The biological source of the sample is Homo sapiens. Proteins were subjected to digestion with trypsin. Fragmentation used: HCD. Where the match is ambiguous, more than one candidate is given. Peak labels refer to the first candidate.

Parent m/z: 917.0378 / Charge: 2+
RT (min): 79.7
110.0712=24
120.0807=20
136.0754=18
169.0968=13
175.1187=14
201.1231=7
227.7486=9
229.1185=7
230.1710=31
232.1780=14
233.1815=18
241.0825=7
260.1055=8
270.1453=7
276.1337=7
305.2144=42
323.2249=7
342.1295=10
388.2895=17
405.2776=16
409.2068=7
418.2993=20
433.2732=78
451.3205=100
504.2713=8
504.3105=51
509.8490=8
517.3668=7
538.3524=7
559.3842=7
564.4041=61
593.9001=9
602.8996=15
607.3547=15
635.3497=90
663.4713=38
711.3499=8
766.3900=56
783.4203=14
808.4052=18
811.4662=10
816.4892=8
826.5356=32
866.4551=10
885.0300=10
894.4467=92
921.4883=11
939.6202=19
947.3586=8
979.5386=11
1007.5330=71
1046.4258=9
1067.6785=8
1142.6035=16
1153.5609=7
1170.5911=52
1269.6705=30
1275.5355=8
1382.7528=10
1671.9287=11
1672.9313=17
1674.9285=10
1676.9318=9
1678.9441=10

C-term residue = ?
K, that is, lysine.

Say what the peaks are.
y1 +K[+304.2071] (451.3205), y2 +L (564.4041), y3 +V (663.4713), y4 +Y (826.5356), y5 +L (939.6202), y6 +Q (1067.6785), b1 +[+304.2071]-Q (433.2732), b2 +A (504.3105), b3 +M (635.3497), b4 +M (766.3900), b5 +Q (894.4467), b6 +L (1007.5330), b7 +Y (1170.5911), b8 +V (1269.6705), b9 +L (1382.7528), b7-NH3 (1153.5609), a1 (405.2776), a3 (607.3547), a5 (866.4551), a6 (979.5386), a7 (1142.6035), int. MQ (260.1055), imm. Y (136.0754), cleaved tag (305.2144)

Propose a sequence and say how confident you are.
[+304.2071]-QAMMQLYVLK[+304.2071] 99%

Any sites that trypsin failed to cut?
None were missed.